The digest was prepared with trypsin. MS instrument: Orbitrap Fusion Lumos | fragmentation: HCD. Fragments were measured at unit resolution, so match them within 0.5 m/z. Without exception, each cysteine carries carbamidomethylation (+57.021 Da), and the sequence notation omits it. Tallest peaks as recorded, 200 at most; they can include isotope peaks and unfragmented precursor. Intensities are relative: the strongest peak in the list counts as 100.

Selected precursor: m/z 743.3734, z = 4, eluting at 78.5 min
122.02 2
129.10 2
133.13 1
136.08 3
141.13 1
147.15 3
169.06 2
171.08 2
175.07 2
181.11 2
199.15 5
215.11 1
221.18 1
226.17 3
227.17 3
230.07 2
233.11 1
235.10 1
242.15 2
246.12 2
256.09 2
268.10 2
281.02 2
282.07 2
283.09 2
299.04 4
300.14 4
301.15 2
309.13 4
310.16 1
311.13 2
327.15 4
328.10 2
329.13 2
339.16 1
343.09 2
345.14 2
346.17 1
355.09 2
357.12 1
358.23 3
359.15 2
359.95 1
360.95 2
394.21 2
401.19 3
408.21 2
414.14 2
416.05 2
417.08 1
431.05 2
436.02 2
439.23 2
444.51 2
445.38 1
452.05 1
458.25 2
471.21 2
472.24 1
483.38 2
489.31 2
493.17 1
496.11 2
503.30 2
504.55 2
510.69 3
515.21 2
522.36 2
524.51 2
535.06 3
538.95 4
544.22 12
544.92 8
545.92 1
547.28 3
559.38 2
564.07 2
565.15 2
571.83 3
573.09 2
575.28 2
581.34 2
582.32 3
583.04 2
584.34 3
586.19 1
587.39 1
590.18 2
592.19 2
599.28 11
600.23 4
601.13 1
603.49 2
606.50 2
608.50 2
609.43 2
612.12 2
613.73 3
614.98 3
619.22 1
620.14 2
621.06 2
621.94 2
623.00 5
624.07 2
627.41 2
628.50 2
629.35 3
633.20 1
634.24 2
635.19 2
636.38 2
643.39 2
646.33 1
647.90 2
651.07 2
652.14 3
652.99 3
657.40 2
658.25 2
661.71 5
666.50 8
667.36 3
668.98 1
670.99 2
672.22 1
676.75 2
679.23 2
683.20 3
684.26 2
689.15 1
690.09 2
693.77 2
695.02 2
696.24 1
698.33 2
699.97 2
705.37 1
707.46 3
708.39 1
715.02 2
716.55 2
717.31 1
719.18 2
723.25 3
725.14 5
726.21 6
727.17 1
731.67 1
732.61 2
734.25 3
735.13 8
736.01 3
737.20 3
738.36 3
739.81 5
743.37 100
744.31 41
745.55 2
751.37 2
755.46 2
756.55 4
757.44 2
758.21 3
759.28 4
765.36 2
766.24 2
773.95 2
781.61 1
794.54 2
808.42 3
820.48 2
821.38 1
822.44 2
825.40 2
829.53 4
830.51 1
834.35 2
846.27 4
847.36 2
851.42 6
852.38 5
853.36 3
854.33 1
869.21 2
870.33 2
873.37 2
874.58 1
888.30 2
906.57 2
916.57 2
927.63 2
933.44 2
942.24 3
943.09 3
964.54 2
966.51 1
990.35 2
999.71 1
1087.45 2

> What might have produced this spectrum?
{"LLPAGPAPKPSLCPASPTQPGSSCPTPER": 0.99}

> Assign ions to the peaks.
m/z 175.07: y1
m/z 199.15: a2
m/z 227.17: b2
m/z 300.14: y5^2
m/z 401.19: y3
m/z 544.22: y10^2
m/z 599.28: y5
m/z 600.23: y5 M+1
m/z 759.28: y6
m/z 846.27: y7
m/z 847.36: y7 M+1
m/z 933.44: y8
m/z 990.35: y9
m/z 1087.45: y10

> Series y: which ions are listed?
y1, y3, y5, y6, y7, y8, y9 and y10.

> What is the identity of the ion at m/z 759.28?
Assignment for m/z 759.28: y6, i.e. the last 6 residues (CPTPER), charge 1+.

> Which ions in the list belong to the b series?
b2.